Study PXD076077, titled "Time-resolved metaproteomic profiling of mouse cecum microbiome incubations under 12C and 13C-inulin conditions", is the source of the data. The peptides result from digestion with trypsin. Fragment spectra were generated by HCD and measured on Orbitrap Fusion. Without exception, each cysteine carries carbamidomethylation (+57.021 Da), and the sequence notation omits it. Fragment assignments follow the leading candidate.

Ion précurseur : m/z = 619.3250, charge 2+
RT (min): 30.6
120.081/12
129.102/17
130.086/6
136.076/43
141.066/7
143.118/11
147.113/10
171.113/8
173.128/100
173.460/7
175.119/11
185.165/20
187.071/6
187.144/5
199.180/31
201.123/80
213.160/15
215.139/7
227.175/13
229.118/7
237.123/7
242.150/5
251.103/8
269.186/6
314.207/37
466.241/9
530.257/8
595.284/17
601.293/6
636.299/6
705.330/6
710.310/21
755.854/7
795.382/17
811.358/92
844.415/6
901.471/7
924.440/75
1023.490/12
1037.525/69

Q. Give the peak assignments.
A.
- 136.076: imm. Y
- 173.128: a2
- 175.119: y1
- 185.165: internal VI-CO
- 187.144: internal IT-CO
- 199.180: internal II-CO
- 201.123: b2
- 213.160: internal VI
- 215.139: internal IT
- 227.175: internal II
- 314.207: b3
- 466.241: y4
- 595.284: y5
- 710.310: y6
- 811.358: y7
- 924.440: y8
- 1037.525: y9

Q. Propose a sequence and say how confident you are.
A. TVIITDEYAGR (near certain)